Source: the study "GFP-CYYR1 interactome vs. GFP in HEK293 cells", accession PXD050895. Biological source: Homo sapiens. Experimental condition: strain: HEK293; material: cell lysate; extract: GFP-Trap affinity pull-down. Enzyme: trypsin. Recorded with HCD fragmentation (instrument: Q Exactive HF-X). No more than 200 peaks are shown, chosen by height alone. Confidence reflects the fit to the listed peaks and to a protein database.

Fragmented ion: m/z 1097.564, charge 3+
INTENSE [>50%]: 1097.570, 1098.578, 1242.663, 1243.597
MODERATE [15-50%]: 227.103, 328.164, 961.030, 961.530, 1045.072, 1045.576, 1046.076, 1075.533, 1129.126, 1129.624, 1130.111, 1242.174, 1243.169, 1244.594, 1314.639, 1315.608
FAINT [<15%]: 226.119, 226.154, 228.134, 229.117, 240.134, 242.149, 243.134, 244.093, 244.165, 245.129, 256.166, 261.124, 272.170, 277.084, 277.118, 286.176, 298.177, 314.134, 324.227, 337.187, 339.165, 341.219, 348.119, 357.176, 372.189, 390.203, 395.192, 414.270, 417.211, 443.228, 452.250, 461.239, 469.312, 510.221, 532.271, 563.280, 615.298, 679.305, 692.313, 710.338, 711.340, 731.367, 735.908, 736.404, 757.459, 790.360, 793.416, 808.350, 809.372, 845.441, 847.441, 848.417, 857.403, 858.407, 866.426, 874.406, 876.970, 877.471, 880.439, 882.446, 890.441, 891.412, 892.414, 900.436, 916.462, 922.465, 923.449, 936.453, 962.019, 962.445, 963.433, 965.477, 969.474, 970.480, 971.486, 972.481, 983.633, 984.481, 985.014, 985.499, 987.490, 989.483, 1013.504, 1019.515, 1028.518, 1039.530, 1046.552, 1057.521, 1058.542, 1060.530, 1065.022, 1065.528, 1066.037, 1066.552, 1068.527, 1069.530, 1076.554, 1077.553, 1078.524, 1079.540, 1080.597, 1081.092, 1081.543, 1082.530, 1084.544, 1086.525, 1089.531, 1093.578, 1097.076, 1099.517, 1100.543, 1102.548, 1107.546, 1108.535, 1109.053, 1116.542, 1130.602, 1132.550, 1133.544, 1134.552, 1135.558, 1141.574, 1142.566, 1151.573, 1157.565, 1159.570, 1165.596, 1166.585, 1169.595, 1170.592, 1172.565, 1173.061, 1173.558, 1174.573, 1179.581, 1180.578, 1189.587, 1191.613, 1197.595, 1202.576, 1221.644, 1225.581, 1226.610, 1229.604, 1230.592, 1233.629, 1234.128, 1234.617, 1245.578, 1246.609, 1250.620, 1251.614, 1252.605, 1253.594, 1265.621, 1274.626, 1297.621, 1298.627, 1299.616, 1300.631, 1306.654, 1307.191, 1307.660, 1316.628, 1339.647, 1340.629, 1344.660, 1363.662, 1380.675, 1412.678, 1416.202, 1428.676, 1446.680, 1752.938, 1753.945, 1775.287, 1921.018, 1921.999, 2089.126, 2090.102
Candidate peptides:
1) EFLAAM(ox)EPEPAPAPAPEEWLDILGNGLLRK - good, 90%
Chemical formula: C150H232N36O45S; Matched intensity: 23%; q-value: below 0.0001; Observed mass: 3289.670 Da; Stretches of unproven order: E1-F2, P8-E9, P12-A13, P14-A15, P16-D21, G24-K30
Marked peaks: 240.13 APA internal, 256.17 LAA internal, 277.12 b2, 337.19 PAPA internal, 348.12 AM(ox)E internal, 372.19 b3-H2O, 390.20 b3, 395.19 PEPA internal, 443.23 b4-H2O, 461.24 b4, 532.27 b5, 563.28 PEPAPA internal, 679.31 b6, 757.46 y7, 808.35 b7, 876.97 y15^2, 877.47 y15^2 iso1, 961.03 y17^2, 961.53 y17^2 iso1, 983.63 y9, 1045.07 y19^2, 1045.58 y19^2 iso1, 1046.08 y19^2 iso2, 1080.60 y20^2, 1081.09 y20^2 iso1, 1129.13 y21^2, 1129.62 y21^2 iso1, 1233.63 y23-NH3^2, 1234.13 y23-NH3^2 iso1, 1242.17 y23^2, 1752.94 y15, 1753.95 y15 iso1, 1921.02 y17, 2089.13 y19